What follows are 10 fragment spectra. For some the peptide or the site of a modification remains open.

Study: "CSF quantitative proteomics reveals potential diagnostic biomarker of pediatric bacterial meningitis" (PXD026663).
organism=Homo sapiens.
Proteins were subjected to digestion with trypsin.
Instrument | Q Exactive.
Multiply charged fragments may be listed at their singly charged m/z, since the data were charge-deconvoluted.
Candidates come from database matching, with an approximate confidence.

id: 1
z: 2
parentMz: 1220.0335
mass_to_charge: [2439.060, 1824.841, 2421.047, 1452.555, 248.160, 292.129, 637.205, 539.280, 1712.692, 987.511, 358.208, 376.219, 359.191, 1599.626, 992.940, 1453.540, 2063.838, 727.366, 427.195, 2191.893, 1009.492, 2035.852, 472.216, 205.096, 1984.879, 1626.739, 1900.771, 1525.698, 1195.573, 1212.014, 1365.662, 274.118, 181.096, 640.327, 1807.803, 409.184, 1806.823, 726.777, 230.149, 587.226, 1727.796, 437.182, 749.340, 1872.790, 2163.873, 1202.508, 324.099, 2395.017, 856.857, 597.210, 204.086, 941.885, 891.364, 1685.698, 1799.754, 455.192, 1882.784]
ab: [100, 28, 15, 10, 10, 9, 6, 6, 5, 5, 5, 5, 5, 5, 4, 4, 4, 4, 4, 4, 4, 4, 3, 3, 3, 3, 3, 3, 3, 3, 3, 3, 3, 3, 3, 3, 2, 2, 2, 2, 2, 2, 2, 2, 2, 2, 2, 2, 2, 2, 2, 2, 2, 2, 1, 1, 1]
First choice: FGSYC[Carbamidomethyl]PTTC[Carbamidomethyl]GIADFLSTYQTK, carrying a sodium ion in place of a proton (+21.982 Da) at an undetermined site
Probability: 90%
Close rivals: none close
Peak annotations: [(2439.060, "precursor"), (1824.841, "y16"), (1452.555, "b13"), (248.160, "y2"), (292.129, "b3"), (539.280, "y4"), (1712.692, "b15"), (987.511, "y8"), (358.208, "y3-H2O"), (376.219, "y3"), (359.191, "y3-NH3"), (1599.626, "b14"), (992.940, "y17++"), (2063.838, "b18"), (727.366, "y6"), (427.195, "a4"), (2191.893, "b19"), (2035.852, "a18"), (205.096, "b2"), (1984.879, "y17"), (1626.739, "y14"), (1900.771, "b17"), (1525.698, "y13"), (1195.573, "y10"), (1365.662, "y12"), (274.118, "b3-H2O"), (640.327, "y5"), (1807.803, "y16-NH3"), (1806.823, "y16-H2O"), (230.149, "y2-H2O"), (1727.796, "y15"), (437.182, "b4-H2O"), (1872.790, "a17"), (324.099, "int. YC[Carbamidomethyl]"), (597.210, "b5-H2O"), (1799.754, "b16"), (455.192, "b4"), (1882.784, "b17-H2O")]

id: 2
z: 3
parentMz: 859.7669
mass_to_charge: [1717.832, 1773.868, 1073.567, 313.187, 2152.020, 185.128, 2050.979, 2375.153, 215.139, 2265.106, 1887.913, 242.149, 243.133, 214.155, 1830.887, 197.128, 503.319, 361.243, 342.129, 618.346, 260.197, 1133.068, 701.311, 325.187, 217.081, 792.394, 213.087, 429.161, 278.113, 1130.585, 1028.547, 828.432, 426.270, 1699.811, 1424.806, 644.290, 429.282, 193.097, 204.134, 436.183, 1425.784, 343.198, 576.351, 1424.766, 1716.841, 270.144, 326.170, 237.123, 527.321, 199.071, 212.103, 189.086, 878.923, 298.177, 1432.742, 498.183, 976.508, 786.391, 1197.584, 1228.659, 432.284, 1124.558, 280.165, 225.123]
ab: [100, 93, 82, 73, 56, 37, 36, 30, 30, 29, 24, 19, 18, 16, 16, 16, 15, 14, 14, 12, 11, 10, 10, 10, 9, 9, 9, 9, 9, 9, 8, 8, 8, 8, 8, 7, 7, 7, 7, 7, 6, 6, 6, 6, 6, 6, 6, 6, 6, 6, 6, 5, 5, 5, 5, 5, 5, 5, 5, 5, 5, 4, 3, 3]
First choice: AIQLTYNPDESSK[Carbamidomethyl]PNMIDAATLK
Probability: 65%
Close rivals: none close
Peak annotations: [(1773.868, "y16"), (1073.567, "y10"), (313.187, "b3"), (2152.020, "y19"), (185.128, "b2"), (2050.979, "y18"), (2375.153, "y21-H2O"), (215.139, "int. LT"), (2265.106, "y20"), (1887.913, "y17"), (242.149, "int. IQ"), (214.155, "int. IQ-CO"), (197.128, "int. LT-H2O"), (503.319, "y5"), (361.243, "y3"), (342.129, "int. PDE"), (618.346, "y6"), (260.197, "y2"), (701.311, "int. PDESSK[Carbamidomethyl]"), (325.187, "int. QLT-H2O"), (217.081, "int. ES"), (792.394, "b14-H2O++"), (213.087, "int. PD"), (429.161, "int. PDES"), (278.113, "int. YN"), (426.270, "b4"), (343.198, "int. QLT"), (527.321, "b5"), (199.071, "int. ES-H2O"), (212.103, "int. NP"), (189.086, "int. ES-CO"), (878.923, "y16-NH3++"), (1432.742, "y13"), (976.508, "y9"), (432.284, "y4")]

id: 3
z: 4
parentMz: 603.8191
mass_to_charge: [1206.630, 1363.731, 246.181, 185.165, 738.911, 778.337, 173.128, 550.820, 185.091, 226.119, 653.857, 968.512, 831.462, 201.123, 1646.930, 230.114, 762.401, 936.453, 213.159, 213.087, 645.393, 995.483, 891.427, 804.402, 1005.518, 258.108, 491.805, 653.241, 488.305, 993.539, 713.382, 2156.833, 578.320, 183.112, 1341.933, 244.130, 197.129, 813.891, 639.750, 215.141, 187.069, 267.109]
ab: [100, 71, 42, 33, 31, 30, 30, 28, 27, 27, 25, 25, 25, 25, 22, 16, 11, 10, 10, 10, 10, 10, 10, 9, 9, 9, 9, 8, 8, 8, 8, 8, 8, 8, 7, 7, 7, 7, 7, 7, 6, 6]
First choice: [Carbamidomethyl]-AEEEHLGILGPQLHADVGDKVK
Probability: 20%
Close rivals: AE[Carbamidomethyl]EEHLGILGPQLHADVGDKVK (confidence 15%)
Too few site-determining ions to place the modification firmly.
Peak annotations, assuming the first: [(1206.630, "precursor++"), (1363.731, "y13"), (246.181, "y2"), (738.911, "y14++"), (653.857, "y12++"), (968.512, "y9"), (831.462, "y8"), (1646.930, "y16"), (230.114, "a2"), (936.453, "b8"), (645.393, "y6"), (258.108, "b2")]

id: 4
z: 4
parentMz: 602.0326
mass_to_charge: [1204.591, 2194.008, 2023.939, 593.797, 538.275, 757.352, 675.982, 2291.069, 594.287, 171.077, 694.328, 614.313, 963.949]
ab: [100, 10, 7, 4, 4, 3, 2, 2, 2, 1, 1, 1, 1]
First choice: no reliable match

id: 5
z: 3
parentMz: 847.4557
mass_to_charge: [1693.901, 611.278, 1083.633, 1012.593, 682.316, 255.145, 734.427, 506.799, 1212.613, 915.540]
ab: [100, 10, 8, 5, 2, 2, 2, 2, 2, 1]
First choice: not identified

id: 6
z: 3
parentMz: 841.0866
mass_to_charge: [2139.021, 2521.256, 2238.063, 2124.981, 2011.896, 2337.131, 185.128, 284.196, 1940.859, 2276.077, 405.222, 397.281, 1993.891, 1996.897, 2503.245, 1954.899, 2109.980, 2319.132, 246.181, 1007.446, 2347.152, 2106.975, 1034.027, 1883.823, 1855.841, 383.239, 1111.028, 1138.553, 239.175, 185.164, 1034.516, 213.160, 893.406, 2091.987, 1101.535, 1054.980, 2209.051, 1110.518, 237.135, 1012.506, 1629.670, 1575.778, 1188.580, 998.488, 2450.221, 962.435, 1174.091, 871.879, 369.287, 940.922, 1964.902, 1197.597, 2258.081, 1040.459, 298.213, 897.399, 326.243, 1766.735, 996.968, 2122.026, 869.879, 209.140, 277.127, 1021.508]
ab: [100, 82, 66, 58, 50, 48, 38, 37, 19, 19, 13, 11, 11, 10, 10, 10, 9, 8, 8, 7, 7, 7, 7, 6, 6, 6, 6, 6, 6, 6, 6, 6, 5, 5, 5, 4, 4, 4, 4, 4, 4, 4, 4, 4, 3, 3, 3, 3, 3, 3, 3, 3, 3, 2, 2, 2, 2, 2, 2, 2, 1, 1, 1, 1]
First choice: no peptide assigned

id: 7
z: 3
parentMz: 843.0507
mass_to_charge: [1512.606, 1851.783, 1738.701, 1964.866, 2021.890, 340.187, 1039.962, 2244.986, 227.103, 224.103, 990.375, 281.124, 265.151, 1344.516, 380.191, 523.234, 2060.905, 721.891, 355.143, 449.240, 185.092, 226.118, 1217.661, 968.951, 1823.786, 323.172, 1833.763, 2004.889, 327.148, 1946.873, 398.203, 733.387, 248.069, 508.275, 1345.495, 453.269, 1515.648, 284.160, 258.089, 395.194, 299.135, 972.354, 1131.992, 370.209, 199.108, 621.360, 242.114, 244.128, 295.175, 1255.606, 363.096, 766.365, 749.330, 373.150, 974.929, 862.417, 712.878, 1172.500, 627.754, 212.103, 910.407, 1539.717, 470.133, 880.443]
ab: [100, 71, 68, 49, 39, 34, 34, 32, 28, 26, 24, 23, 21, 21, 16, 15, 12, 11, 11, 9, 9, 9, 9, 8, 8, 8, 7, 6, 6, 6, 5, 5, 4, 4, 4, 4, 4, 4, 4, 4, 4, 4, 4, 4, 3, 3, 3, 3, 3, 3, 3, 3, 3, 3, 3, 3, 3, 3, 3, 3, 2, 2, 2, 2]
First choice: SC[Carbamidomethyl]DKTHTC[Carbamidomethyl]PPC[Carbamidomethyl]PAPELLGGPSVF
Probability: 99%
Close rivals: none close
Theoretical neutral mass: 2526.1342 Da
Precursor error: -1.5 ppm
Peak annotations: [(1512.606, "b13"), (1851.783, "b16"), (1738.701, "b15"), (1964.866, "b17"), (2021.890, "b18"), (340.187, "int. PEL"), (1039.962, "b19++"), (2244.986, "b21-H2O"), (227.103, "int. PE"), (224.103, "int. GPS-H2O"), (990.375, "b8"), (1344.516, "b11"), (523.234, "int. PPC[Carbamidomethyl]PA"), (2060.905, "b19-H2O"), (355.143, "int. C[Carbamidomethyl]PP"), (449.240, "y4"), (185.092, "int. PS"), (1823.786, "a16"), (1833.763, "b16-H2O"), (1946.873, "b17-H2O"), (248.069, "b2"), (508.275, "int. PAPEL"), (453.269, "int. PELL"), (284.160, "int. PSV"), (258.089, "int. C[Carbamidomethyl]P"), (395.194, "int. PAPE"), (299.135, "int. GGPS"), (1131.992, "b21++"), (199.108, "int. PE-CO"), (621.360, "int. PAPELL"), (242.114, "int. GPS"), (244.128, "int. DK"), (363.096, "b3"), (212.103, "int. GGP")]

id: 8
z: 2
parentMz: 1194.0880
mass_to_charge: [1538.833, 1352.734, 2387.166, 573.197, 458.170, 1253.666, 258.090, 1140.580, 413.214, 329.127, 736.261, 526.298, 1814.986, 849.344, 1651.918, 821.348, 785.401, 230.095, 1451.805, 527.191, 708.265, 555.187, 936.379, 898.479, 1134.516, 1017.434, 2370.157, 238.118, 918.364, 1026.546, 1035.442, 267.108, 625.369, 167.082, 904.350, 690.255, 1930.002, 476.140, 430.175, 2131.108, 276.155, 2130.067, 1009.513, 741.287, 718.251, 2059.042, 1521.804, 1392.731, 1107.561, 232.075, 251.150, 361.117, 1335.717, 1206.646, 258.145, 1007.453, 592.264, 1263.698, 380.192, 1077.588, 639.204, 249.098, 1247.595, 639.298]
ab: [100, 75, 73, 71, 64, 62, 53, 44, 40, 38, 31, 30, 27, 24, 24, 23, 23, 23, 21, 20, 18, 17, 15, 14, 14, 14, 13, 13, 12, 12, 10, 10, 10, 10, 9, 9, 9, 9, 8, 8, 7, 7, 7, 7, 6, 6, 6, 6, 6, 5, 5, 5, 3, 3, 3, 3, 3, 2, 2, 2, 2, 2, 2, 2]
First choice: PC[Carbamidomethyl]AEDYLSVVLNQLC[Carbamidomethyl]VLHEK
Probability: 99%
Close rivals: none close
Theoretical neutral mass: 2386.1661 Da
Precursor error: -1.9 ppm
Peak annotations: [(1538.833, "y13"), (1352.734, "y11"), (2387.166, "precursor"), (573.197, "b5"), (458.170, "b4"), (1253.666, "y10"), (258.090, "b2"), (1140.580, "y9"), (413.214, "y3"), (329.127, "b3"), (736.261, "b6"), (526.298, "y4"), (1814.986, "y15"), (849.344, "b7"), (1651.918, "y14"), (821.348, "a7"), (785.401, "y6"), (230.095, "a2"), (1451.805, "y12"), (708.265, "a6"), (555.187, "b5-H2O"), (936.379, "b8"), (898.479, "y7"), (1134.516, "b10"), (1017.434, "b9-H2O"), (918.364, "b8-H2O"), (1026.546, "y8"), (1035.442, "b9"), (267.108, "int. HE"), (625.369, "y5"), (1930.002, "y16"), (476.140, "int. C[Carbamidomethyl]AED"), (430.175, "a4"), (276.155, "y2"), (2130.067, "y18"), (1009.513, "y8-NH3"), (718.251, "b6-H2O"), (2059.042, "y17"), (1521.804, "y13-NH3"), (232.075, "int. C[Carbamidomethyl]A"), (251.150, "int. LH"), (361.117, "int. C[Carbamidomethyl]AE"), (1335.717, "y11-NH3"), (258.145, "y2-H2O"), (1007.453, "a9"), (380.192, "int. LHE"), (249.098, "int. HE-H2O"), (1247.595, "b11")]

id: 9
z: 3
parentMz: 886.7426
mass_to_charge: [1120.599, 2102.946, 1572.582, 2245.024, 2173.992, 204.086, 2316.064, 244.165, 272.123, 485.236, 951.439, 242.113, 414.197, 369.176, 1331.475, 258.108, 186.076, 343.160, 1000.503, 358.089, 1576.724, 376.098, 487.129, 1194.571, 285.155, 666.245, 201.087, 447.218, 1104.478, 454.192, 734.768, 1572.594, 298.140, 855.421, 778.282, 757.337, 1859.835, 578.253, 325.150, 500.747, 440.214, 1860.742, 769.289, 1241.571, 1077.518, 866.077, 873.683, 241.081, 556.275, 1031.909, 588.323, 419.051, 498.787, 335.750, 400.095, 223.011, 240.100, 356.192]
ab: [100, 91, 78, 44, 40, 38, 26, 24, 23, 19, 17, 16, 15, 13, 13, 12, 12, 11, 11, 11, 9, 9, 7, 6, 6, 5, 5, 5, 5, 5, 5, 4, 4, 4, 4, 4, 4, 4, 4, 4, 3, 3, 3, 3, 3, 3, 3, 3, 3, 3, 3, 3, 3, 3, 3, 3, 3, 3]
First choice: AAEAAAAPAESAAPAAGEEPSKEEGEPK plus a sodium ion in place of a proton (+21.982 Da), site not determined
Probability: 40%
Close rivals: none close
Peak annotations: [(2102.946, "y21"), (2245.024, "y23"), (2173.992, "y22"), (2316.064, "y24"), (244.165, "y2"), (272.123, "b3"), (485.236, "b6"), (414.197, "b5"), (369.176, "int. APAE"), (343.160, "b4"), (1000.503, "y9"), (1576.724, "y15"), (285.155, "int. AAAA"), (201.087, "int. AE"), (298.140, "int. PAE"), (325.150, "b4-H2O"), (500.747, "y9++"), (556.275, "b7")]

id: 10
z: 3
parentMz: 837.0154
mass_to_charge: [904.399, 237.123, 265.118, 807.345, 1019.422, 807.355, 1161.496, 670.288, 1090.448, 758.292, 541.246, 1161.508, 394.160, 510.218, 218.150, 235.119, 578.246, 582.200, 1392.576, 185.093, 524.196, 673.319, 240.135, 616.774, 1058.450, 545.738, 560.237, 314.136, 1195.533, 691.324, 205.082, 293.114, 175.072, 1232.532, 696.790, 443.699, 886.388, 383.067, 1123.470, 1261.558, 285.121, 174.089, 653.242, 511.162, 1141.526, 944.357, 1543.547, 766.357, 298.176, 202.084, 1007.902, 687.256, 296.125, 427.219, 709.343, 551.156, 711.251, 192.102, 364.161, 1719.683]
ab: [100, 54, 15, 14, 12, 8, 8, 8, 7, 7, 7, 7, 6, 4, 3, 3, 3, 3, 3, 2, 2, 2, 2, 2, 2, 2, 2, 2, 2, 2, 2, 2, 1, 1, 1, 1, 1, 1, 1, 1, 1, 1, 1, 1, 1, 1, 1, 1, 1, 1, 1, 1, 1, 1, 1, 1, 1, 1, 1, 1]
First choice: TYETTLEKC[Trioxidation]C[Carbamidomethyl]AAADPHEC[Carbamidomethyl]YAK
Probability: 90%
Close rivals: none close
Theoretical neutral mass: 2508.0243 Da
Precursor error: +0.0 ppm
Peak annotations: [(904.399, "y7"), (237.123, "a2"), (265.118, "b2"), (807.345, "y6"), (1019.422, "y8"), (1161.496, "y10"), (670.288, "y5"), (1090.448, "y9"), (758.292, "int. PHEC[Carbamidomethyl]YA"), (541.246, "y4"), (394.160, "b3"), (510.218, "y8++"), (218.150, "y2"), (235.119, "int. PH"), (578.246, "b5-H2O"), (1392.576, "y12"), (524.196, "int. PHEC[Carbamidomethyl]"), (616.774, "y11++"), (1058.450, "y18++"), (545.738, "y9++"), (691.324, "b6-H2O"), (293.114, "int. YE"), (1232.532, "y11"), (696.790, "y12++"), (443.699, "y7-H2O++"), (886.388, "y7-H2O"), (383.067, "int. C[Trioxidation]C[Carbamidomethyl]A"), (511.162, "int. KC[Trioxidation]C[Carbamidomethyl]A"), (1543.547, "y13"), (1007.902, "y17++"), (687.256, "int. PHEC[Carbamidomethyl]Y"), (709.343, "b6"), (364.161, "int. PHE")]